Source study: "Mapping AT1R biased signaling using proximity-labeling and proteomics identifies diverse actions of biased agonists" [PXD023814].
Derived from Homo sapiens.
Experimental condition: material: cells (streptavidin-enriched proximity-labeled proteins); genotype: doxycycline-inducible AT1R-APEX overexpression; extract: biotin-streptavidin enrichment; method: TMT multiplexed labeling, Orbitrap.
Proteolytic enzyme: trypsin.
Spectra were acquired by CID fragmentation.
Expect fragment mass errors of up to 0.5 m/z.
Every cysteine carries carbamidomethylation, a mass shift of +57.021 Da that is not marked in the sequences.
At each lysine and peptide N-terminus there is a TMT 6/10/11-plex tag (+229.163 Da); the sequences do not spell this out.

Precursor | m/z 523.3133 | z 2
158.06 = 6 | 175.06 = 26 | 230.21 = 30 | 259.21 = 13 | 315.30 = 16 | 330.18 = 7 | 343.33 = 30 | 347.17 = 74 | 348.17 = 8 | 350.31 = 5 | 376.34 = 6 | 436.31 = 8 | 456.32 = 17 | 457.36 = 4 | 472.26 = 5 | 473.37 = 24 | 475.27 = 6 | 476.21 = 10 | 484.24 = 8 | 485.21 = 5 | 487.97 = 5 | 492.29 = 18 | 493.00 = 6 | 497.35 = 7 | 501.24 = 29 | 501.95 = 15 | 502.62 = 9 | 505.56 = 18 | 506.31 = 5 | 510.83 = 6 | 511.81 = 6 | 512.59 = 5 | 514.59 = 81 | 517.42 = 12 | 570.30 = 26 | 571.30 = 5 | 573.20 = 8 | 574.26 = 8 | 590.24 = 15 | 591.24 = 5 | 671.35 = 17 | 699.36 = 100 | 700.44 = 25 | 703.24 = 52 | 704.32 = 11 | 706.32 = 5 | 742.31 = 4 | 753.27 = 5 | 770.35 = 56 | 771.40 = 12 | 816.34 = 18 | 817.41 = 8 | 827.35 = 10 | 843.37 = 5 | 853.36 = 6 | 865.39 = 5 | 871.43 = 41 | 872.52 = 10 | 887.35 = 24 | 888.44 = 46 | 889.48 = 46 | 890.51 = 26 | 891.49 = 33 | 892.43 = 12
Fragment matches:
175.06 → y1 +R
347.17 → y3 +AT
476.21 → y4 +E
590.24 → y5 +N
703.24 → y6 +L
456.32 → b2 +LL
570.30 → b3 +N
699.36 → b4 +E
770.35 → b5 +A
871.43 → b6 +T
158.06 → y1-NH3
330.18 → y3-NH3
573.20 → y5-NH3
853.36 → b6-H2O
315.30 → a1
671.35 → a4
343.33 → b1 or y6-H2O++
514.59 → precursor-H2O++
457.36 → b2 iso1
571.30 → b3 iso1
591.24 → y5 iso1
700.44 → b4 iso1
704.32 → y6 iso1
771.40 → b5 iso1
872.52 → b6 iso1
Peptide: LLNEATR [98%]
Elemental formula: C42[13C]4H81N12[15N]O14
Precursor error: -1.0 ppm
Intensity explained: 56%
Stretches of unproven order: none